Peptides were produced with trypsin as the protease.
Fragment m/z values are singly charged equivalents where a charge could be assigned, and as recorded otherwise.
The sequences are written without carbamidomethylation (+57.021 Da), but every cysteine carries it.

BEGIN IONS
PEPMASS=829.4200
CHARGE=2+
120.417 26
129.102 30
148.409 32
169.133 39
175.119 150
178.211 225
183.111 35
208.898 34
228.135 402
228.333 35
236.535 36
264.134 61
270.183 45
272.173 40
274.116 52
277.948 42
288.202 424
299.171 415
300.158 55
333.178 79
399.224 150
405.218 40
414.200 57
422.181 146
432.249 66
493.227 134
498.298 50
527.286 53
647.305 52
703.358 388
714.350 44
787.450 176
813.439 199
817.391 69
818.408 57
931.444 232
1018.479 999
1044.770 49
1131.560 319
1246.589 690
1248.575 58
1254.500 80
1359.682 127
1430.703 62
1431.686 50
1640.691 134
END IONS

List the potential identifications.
{"LNALDISNNPLACSR": "high"}

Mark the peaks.
1018.479 = y9, 1246.589 = y11, 299.171 = b3, 228.135 = b2, 703.358 = y6, 1131.560 = y10, 931.444 = y8, 175.119 = y1, 422.181 = y3, 493.227 = y4, 1359.682 = y12, 817.391 = y7, 1430.703 = y13, 414.200 = int. NALD, 300.158 = int. ALD, 527.286 = b5

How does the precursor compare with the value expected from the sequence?
With a calculated m/z of 829.4200, the error comes to +0.1 ppm.

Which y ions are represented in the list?
y1, y3, y4, y6, y7, y8, y9, y10, y11, y12 and y13.

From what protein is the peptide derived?
Protein artichoke (LOC113496318, A0A7E5VSG8, Trichoplusia ni), residues 536 to 550.